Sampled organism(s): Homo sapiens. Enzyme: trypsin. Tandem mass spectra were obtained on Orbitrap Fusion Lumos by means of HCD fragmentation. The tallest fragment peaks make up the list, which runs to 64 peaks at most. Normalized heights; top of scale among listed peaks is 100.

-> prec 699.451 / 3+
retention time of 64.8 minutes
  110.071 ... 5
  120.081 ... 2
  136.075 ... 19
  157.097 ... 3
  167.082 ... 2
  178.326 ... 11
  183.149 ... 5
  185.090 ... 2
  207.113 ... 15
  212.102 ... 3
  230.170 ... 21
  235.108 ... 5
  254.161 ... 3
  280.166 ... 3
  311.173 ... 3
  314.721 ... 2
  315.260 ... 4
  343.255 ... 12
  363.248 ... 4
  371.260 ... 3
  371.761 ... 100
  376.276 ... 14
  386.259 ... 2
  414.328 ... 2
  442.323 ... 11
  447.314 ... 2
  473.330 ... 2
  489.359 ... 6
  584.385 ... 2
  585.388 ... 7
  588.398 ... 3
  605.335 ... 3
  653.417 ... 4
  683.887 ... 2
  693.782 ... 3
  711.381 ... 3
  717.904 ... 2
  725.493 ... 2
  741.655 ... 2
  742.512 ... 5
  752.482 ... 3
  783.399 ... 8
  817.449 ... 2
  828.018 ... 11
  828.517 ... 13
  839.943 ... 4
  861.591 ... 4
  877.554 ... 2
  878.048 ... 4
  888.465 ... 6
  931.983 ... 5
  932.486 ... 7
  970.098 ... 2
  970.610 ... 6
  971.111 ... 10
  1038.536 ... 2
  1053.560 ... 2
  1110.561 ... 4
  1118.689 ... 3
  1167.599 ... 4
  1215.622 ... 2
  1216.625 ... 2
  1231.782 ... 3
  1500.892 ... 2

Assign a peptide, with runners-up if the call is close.
  (+229.16)-IVPNVLLEQGK(+229.16)AK(+229.16) 0.99

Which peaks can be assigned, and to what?
230.17 is whole tag; 376.28 is y_1; 828.52 is y_11^2+i; 343.26 is b_1; 828.02 is y_11^2; 442.32 is b_2; 315.26 is a_1; 878.05 is y_12^2+i; 653.42 is b_4; 861.59 is y_4; 752.48 is b_5; 1118.69 is y_6; 693.78 is precursor-NH3^3; 1231.78 is y_7; 447.31 is y_2; 877.55 is y_12^2; 414.33 is a_2

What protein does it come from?
Citrate synthase, mitochondrial (CS, O75390), residues 383 to 395.